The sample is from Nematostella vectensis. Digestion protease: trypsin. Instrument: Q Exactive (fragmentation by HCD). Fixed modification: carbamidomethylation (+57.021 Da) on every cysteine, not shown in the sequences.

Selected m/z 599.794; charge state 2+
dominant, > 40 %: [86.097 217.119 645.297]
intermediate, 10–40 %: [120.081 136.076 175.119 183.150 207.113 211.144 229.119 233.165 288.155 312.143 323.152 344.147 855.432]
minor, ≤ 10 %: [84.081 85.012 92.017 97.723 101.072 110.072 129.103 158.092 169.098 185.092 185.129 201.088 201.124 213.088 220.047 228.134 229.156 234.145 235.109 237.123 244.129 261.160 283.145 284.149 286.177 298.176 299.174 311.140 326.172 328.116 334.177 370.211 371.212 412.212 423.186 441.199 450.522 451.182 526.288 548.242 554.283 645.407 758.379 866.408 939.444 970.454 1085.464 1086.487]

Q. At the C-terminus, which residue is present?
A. R (arginine).

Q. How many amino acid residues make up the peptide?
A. Peptide length = 11 residues.

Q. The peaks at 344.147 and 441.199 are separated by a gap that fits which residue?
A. The match is proline (P): gap 97.052, residue mass 97.053.

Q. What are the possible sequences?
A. IDDPLPGSNDR
Conf.: 99%
Lower-ranked matches: nothing close

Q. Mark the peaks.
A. imm L/I (86.097), y1-NH3+ (158.092), y1+ (175.119), internal PL-CO (183.150), internal DP-CO (185.092), a2+ (201.124), internal PL (211.144), internal DP (213.088), b2+ (229.119), y6++ (323.152), internal DPL (326.172), internal DDP (328.116), b3+ (344.147), b4-H2O+ (423.186), b4+ (441.199), a5+ (526.288), y5+ (548.242), b5+ (554.283), y6+ (645.297), y7+ (758.379), y8+ (855.432), y9+ (970.454)